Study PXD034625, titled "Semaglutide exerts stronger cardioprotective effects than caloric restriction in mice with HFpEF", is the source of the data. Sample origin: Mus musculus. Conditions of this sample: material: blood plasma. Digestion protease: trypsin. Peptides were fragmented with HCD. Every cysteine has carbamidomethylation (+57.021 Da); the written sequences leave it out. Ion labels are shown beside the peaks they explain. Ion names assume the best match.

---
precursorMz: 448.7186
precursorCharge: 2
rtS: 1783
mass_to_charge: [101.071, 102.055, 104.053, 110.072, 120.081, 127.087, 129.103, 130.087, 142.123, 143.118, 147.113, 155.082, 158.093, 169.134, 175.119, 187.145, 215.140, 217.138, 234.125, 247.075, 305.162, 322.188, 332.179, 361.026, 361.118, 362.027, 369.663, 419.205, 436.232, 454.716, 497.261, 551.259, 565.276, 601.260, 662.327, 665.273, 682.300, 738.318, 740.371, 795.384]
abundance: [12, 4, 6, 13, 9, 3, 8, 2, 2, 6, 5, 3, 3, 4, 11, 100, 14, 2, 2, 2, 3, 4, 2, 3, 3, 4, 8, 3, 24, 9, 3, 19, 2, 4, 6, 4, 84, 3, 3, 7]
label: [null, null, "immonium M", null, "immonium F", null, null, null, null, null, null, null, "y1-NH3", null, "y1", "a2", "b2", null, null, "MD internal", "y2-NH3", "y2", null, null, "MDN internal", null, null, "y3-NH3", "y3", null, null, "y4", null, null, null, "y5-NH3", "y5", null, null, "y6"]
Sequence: TLMDNFR - high, 99%
Cleavages seen: 6 of 6 | Protein match: Inhibitor of carbonic anhydrase (Inhca, Q9DBD0) | Residues: 678-684 | Organism: Mus musculus | Neutral mass: 895.423 Da | Specificity: one end was not made by the enzyme | Residues whose order the peaks leave open: none